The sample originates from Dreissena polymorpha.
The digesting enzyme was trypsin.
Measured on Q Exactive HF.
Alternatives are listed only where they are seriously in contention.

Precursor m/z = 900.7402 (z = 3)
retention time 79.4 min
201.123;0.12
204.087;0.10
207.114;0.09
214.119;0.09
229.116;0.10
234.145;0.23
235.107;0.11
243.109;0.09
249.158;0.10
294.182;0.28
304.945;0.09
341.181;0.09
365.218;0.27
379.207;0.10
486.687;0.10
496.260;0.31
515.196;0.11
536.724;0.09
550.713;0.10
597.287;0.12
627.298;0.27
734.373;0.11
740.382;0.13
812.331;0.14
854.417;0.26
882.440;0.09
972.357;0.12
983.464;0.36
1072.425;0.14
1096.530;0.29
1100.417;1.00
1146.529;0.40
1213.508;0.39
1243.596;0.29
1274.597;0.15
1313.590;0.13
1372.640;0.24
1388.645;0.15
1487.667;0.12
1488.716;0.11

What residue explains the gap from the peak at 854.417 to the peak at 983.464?
Between the peaks lies a gap of 129.047, matching glutamate (E), for which the residue mass is 129.043.

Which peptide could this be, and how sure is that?
IQHGSC[Carbamidomethyl]EC[Carbamidomethyl]GAIVNQYENLMMAFK [99%]

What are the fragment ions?
214.119: internal-VN
243.109: internal-NQ
294.182: y2
365.218: y3
379.207: b3
486.687: b8++
496.260: y4
515.196: b9++
550.713: b10++
627.298: y5
740.382: y6
812.331: b7
854.417: y7
972.357: b8
983.464: y8
1072.425: a10
1100.417: b10
1146.529: y9
1213.508: b11
1274.597: y10
1388.645: y11

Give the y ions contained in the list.
y2, y3, y4, y5, y6, y7, y8, y9, y10 and y11.

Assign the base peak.
m/z 1100.417 = b10; the first 10 residues (IQHGSCECGA), charge 1+.

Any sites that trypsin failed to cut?
There are none.

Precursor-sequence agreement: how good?
Calculation gives m/z 900.7394, hence an error of +0.9 ppm.